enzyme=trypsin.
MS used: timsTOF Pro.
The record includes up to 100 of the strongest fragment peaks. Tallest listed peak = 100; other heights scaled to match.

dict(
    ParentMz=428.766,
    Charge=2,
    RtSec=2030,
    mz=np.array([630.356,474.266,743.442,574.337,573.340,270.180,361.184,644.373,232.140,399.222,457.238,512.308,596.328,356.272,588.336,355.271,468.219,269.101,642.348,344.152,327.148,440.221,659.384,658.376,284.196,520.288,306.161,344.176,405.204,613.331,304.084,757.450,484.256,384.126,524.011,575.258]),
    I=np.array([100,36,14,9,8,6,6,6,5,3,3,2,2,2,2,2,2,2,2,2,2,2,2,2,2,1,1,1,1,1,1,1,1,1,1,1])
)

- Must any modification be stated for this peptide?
  No modifications to list.

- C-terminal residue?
  R, arginine.

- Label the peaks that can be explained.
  {"y2": 232.140, "int(LGV)": 270.180, "b3": 284.196, "y3-NH3": 344.152, "y3": 361.184, "int(GVLE)": 399.222, "y4-NH3": 457.238, "y4": 474.266, "y5": 573.340, "y6-NH3": 613.331, "y6": 630.356, "y7": 743.442}

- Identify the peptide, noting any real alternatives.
  LLGVLEGR
Probability: 99%
Runners-up: none

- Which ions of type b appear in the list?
  b3.

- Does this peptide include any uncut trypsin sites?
  No.